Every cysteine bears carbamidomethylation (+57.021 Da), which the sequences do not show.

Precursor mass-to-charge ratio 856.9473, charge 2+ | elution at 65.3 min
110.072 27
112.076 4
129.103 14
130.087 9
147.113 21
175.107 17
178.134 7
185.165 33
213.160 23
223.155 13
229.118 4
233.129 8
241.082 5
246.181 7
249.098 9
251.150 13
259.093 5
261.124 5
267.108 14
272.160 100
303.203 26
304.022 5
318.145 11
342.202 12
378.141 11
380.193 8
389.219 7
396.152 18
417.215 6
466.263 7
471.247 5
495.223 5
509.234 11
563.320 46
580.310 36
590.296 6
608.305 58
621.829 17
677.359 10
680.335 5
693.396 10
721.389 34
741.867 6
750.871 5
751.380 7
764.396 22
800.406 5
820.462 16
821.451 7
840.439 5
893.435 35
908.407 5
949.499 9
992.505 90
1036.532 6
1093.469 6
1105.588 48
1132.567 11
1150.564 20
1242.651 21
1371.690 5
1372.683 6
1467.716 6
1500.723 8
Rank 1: LVEEHIVESNPYGVK (prob. 0.99)
Modifications: none | Formula: C77H121N19O25 | Calculated mass: 1711.8781 Da | Precursor error: +1.1 ppm | Explained intensity: 83% | Backbone bonds with an ion: 14 of 14 | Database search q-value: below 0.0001 | From protein: Diaminopimelate epimerase (dapF, A0ABN0BAS2) | Location: 128-142 | Protein's organism: Helicobacter cinaedi | Observed mass: 1711.880 Da | Order taken from the database: none
What each peak is:
110.072	immonium H
129.103	y1-18
130.087	y1-17
147.113	y1
185.165	a2
213.160	b2
223.155	int HI-28
229.118	int VE
233.129	int PY-28
241.082	int EE-18
246.181	y2
249.098	int EH-18
251.150	int HI
259.093	int EE
261.124	int PY
267.108	int EH
303.203	y3
318.145	int PYG
342.202	b3
378.141	int EEH-18
380.193	int EHI
396.152	int EEH
417.215	int PYGV
466.263	y4
471.247	b4
495.223	int VEEH
509.234	int EEHI
563.320	y5
580.310	a5
590.296	b5-18
608.305	b5
621.829	y11^2
677.359	y6
693.396	a6
721.389	b6
741.867	y13-18^2
750.871	y13^2
764.396	y7
800.406	y14^2
820.462	b7
893.435	y8
949.499	b8
992.505	y9
1036.532	b9
1105.588	y10
1132.567	b10-18
1150.564	b10
1242.651	y11
1371.690	y12
1372.683	y12 isotope
1467.716	b13
1500.723	y13

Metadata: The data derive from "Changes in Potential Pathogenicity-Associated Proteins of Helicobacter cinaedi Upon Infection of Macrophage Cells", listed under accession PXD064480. Source species: Helicobacter cinaedi CCUG 18818 = ATCC BAA-847. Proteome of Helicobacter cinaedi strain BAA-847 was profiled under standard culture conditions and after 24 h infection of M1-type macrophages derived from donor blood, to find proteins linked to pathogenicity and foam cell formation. Recorded for this sample: strain: ATCC BAA-847. The proteins had been digested by trypsin. The data come from Q Exactive HF.